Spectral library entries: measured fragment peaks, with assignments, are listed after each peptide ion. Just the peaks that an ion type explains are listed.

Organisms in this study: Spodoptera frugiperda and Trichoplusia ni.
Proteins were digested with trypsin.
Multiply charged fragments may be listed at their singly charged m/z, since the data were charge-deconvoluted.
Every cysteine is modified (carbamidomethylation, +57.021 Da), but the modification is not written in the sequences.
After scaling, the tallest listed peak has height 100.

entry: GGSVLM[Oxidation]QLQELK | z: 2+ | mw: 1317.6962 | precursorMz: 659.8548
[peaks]
129.10	52% y1-H2O
130.09	53% y1-NH3
147.11	84% y1
159.11	39% SV-CO internal
184.07	42% b3-H2O
187.11	17% SV internal
202.08	68% b3
260.20	56% y2
261.13	23% LM[Oxidation] internal
273.16	37% a4
276.10	23% M[Oxidation]Q internal
283.14	72% b4-H2O
301.15	27% b4
371.19	20% LQE internal
371.23	38% y3-H2O
389.19	39% LM[Oxidation]Q internal
389.24	27% y3
500.27	41% y4-NH3
517.30	37% y4
630.38	47% y5
741.42	27% y6-NH3
758.44	44% y6
841.48	80% y7-CH4SO
905.48	80% y7
954.56	100% y8-CH4SO
1018.56	60% y8
Match probability: 99%

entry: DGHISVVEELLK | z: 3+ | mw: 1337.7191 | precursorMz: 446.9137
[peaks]
110.07	53% Imm-H
129.10	76% y1-H2O
130.09	78% y1-NH3
147.11	100% y1
173.13	64% IS-CO internal
201.12	38% IS internal
229.12	23% VE internal
259.09	46% EE internal
260.20	51% y2
310.11	83% b3
354.17	14% EEL-H2O internal
358.16	15% VEE internal
372.18	27% EEL internal
373.28	18% y3
423.20	37% b4
492.22	72% b5-H2O
502.32	26% y4
510.23	50% b5
581.31	27% a6
591.29	70% b6-H2O
609.30	25% b6
613.35	22% y5-H2O
631.37	67% y5
730.43	24% y6
Match probability: 99%